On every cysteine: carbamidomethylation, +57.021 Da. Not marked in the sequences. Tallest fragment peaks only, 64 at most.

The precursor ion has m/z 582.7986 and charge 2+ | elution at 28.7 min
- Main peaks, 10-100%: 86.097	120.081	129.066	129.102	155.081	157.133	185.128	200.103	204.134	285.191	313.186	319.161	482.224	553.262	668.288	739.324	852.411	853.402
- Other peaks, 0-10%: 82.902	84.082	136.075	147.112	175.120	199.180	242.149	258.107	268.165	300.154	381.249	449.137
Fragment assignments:
* 84.082 = imm K-NH3
* 86.097 = imm L/I
* 129.066 = b2
* 129.102 = y1-H2O
* 136.075 = imm Y
* 147.112 = y1
* 157.133 = AI-CO internal
* 185.128 = AI internal
* 200.103 = b3
* 204.134 = y2
* 242.149 = GAI internal
* 258.107 = ADA internal
* 285.191 = a4
* 300.154 = LAD internal
* 313.186 = b4
* 319.161 = y3
* 482.224 = y4
* 553.262 = y5
* 668.288 = y6
* 739.324 = y7
* 852.411 = y8
Proposed peptides:
1. AGAILADAYDGK (prob. 0.99)
PTMs: none | Elemental formula: C51H81N13O18 | Precursor error: +0.3 ppm | Matched intensity: 88% | Protein: NAD-specific glutamate dehydrogenase GdhZ (gdhZ, A0A0H3C571) | Position in protein: 420-431 | Order not shown by the fragments: A1-G2

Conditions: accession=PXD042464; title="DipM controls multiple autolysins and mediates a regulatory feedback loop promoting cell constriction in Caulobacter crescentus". Sample organism: Caulobacter vibrioides. The sample: strain: NA1000 derivative; material: cells; extract: anti-FLAG co-immunoprecipitation after formaldehyde crosslinking. The proteins had been digested by trypsin. Instrument = Q Exactive Plus; fragmentation = HCD.